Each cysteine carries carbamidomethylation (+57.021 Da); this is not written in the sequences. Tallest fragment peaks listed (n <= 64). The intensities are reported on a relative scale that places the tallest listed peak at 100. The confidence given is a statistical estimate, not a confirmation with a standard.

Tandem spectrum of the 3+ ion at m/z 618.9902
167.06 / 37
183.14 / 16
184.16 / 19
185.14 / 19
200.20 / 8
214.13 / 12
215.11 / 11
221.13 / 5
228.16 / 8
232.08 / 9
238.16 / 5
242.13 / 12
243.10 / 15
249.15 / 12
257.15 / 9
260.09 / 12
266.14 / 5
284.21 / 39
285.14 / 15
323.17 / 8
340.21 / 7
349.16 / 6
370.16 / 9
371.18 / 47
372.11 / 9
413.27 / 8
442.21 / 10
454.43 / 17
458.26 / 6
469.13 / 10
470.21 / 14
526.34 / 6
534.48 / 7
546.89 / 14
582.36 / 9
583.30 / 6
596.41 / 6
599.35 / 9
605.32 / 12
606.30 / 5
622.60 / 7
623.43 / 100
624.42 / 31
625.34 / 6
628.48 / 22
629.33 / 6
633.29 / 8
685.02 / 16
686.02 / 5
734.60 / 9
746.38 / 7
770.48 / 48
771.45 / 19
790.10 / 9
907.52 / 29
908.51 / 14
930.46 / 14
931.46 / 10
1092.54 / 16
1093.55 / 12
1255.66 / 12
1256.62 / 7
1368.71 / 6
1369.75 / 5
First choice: QMQVLYGQHFPIEVR[+10.0083]
Conf.: 99%
Other candidates: none found
Calculated monoisotopic mass: 1853.9486 Da
Mass error: +0.1 ppm
Share of listed intensity explained: 75%
Backbone bonds with an ion: 12 of 14
From protein: Signal transducer and activator of transcription 5A (STAT5A, P42229)
Taxon: Homo sapiens
Precursor neutral mass: 1853.949 Da
Marked peaks:
167.06 / 37 [y1-H2O]
183.14 / 16 [none]
184.16 / 19 [none]
185.14 / 19 [y1]
200.20 / 8 [none]
214.13 / 12 [none]
215.11 / 11 [none]
221.13 / 5 [none]
228.16 / 8 [none]
232.08 / 9 [a2]
238.16 / 5 [none]
242.13 / 12 [b2-H2O]
243.10 / 15 [b2-NH3]
249.15 / 12 [none]
257.15 / 9 [none]
260.09 / 12 [b2]
266.14 / 5 [y2-H2O]
284.21 / 39 [y2]
285.14 / 15 [none]
323.17 / 8 [none]
340.21 / 7 [none]
349.16 / 6 [none]
370.16 / 9 [b3-H2O]
371.18 / 47 [b3-NH3]
372.11 / 9 [b3-NH3 13C]
413.27 / 8 [y3]
442.21 / 10 [none]
454.43 / 17 [y7++]
458.26 / 6 [none]
469.13 / 10 [none]
470.21 / 14 [b4-NH3]
526.34 / 6 [y4]
534.48 / 7 [b9-H2O++]
546.89 / 14 [y9++]
582.36 / 9 [b5-H2O]
583.30 / 6 [none]
596.41 / 6 [none]
599.35 / 9 [none]
605.32 / 12 [y5-H2O]
606.30 / 5 [y5-H2O 13C]
622.60 / 7 [none]
623.43 / 100 [y5]
624.42 / 31 [y5 13C]
625.34 / 6 [none]
628.48 / 22 [y10++]
629.33 / 6 [none]
633.29 / 8 [none]
685.02 / 16 [y11++]
686.02 / 5 [none]
734.60 / 9 [y12++]
746.38 / 7 [b6-NH3]
770.48 / 48 [y6]
771.45 / 19 [y6 13C]
790.10 / 9 [none]
907.52 / 29 [y7]
908.51 / 14 [y7 13C]
930.46 / 14 [b8-H2O]
931.46 / 10 [b8-H2O 13C]
1092.54 / 16 [y9]
1093.55 / 12 [y9 13C]
1255.66 / 12 [y10]
1256.62 / 7 [y10 13C]
1368.71 / 6 [y11]
1369.75 / 5 [y11 13C]

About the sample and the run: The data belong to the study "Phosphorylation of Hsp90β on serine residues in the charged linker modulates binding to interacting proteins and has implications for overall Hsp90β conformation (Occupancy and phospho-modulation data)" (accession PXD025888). Sample species: Homo sapiens. For these measurements the instrument was Orbitrap Fusion. Fragment m/z values are accurate only to about 0.5.